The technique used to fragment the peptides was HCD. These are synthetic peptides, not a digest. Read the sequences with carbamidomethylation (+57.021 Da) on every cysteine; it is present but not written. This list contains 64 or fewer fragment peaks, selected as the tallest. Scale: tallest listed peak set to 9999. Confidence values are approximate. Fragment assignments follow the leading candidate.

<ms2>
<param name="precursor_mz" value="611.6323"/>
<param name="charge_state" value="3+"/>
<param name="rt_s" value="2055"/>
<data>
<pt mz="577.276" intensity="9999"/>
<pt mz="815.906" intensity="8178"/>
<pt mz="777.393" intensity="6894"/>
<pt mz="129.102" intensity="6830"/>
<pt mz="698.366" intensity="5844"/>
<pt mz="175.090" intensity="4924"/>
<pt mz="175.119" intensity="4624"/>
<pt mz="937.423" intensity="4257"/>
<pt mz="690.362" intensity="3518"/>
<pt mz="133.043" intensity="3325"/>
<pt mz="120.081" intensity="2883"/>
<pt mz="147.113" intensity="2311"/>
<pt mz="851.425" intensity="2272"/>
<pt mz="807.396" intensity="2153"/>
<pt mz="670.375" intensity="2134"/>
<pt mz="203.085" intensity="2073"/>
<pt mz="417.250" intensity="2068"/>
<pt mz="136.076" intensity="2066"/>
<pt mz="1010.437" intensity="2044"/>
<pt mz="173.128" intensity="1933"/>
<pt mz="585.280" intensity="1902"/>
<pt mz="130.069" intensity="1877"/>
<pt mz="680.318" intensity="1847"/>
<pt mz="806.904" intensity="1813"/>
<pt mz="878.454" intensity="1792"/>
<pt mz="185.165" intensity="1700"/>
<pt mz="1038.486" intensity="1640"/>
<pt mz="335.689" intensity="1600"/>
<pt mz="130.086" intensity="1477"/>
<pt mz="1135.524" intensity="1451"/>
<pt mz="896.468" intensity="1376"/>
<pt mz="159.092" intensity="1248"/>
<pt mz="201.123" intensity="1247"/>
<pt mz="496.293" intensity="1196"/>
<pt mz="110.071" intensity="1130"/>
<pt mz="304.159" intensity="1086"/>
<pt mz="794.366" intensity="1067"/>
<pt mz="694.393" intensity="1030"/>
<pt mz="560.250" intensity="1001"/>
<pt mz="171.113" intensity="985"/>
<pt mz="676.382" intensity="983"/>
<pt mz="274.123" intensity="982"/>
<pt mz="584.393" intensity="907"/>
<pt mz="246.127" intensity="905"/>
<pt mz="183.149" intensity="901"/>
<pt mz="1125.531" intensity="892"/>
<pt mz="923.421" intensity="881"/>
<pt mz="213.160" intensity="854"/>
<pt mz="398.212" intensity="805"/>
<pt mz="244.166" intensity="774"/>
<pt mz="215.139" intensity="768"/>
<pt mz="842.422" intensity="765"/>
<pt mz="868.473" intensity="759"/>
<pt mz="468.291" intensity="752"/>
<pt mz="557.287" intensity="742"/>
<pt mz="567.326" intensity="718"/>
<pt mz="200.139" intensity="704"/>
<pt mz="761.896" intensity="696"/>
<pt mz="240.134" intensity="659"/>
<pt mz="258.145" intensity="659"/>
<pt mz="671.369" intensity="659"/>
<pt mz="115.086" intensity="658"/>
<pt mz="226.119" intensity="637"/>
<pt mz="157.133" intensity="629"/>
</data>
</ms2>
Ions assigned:
175.119 → y1
304.159 → y2
417.250 → y3
577.276 → y4
690.362 → y5
777.393 → y6
937.423 → y7
1135.524 → y9
815.906 → y13^2
851.425 → y14^2
203.085 → b2
585.280 → b5
698.366 → b6
398.212 → b7^2
896.468 → b8
560.250 → y4-17
680.318 → y11-18^2
806.904 → y13-18^2
807.396 → y13-17^2
842.422 → y14-18^2
878.454 → b8-18
175.090 → a2
557.287 → a5
670.375 → a6
868.473 → a8
173.128 → int SI-28
201.123 → int SI
246.127 → int IC-28
274.123 → int IC
694.393 → int PRELPT
133.043 → immonium C(cam)
Top candidate: MAPRELPTCSICLER
P(correct): 0.99
Formula: C75H129N23O24S3; Precursor mass error: +0.4 ppm; Cleavages seen: 12 of 14; Precursor neutral mass: 1831.875 Da